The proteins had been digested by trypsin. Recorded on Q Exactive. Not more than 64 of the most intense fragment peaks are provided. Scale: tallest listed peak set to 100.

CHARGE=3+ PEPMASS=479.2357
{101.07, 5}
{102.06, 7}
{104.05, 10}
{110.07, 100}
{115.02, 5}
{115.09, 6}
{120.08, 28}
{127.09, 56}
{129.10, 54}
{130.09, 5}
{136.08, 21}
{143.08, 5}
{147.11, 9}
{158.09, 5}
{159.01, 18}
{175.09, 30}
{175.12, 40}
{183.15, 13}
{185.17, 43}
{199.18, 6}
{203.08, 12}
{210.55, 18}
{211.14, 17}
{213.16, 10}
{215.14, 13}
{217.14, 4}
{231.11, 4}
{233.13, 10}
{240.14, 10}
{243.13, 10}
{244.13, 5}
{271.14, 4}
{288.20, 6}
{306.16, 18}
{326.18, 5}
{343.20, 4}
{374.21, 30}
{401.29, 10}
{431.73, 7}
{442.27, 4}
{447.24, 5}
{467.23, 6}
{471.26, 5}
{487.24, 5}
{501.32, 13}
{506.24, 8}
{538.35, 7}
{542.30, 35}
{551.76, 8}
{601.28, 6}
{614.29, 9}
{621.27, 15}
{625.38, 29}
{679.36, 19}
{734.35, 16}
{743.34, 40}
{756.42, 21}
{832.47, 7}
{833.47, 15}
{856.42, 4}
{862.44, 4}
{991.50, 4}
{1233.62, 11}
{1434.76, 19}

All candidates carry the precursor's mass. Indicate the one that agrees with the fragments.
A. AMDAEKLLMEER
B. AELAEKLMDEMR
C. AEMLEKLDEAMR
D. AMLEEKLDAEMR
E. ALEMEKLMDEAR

Option D: AMLEEKLDAEMR. Ion matches (b and y): 3 for A, 2 for B, 8 for C, 10 for D and 6 for E.

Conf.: 99%
Ions assigned: 175.12 -> y1 | 175.09 -> a2 | 306.16 -> y2 | 734.35 -> y6 | 621.27 -> y5 | 203.08 -> b2 | 1233.62 -> y10 | 104.05 -> immonium M | 506.24 -> y4 | 551.76 -> y9-18^2 | 431.73 -> y7^2 | 102.06 -> immonium E | 487.24 -> y8-18^2 | 158.09 -> y1-17 | 862.44 -> y7 | 991.50 -> y8